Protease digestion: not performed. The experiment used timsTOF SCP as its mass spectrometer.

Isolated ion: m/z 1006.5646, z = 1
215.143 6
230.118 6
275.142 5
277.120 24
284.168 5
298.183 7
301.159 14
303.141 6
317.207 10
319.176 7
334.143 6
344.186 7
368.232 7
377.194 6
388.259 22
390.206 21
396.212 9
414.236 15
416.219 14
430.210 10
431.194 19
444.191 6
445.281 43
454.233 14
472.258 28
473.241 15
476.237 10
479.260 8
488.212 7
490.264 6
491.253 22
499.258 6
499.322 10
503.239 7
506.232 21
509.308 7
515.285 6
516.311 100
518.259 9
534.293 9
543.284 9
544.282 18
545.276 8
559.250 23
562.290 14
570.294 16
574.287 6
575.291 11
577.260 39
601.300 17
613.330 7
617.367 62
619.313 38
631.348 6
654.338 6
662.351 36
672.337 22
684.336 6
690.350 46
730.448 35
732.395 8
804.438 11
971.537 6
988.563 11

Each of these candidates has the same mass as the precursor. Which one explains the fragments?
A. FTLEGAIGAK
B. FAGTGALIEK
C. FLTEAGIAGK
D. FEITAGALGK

D; FEITAGALGK. Totals of matched b and y ions: 5 for A, 1 for B, 7 for C and 11 for D.

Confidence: very strong
Explained peaks: 388.259 y4, 445.281 y5, 516.311 y6, 617.367 y7, 730.448 y8, 277.120 b2, 390.206 b3, 491.253 b4, 562.290 b5, 619.313 b6, 690.350 b7, 544.282 b5-H2O, 601.300 b6-H2O, 672.337 b7-H2O, 534.293 a5, 662.351 a7, 988.563 precursor-H2O, 215.143 int(IT), 230.118 int(TAG), 344.186 int(EIT), 545.276 b5-H2O iso1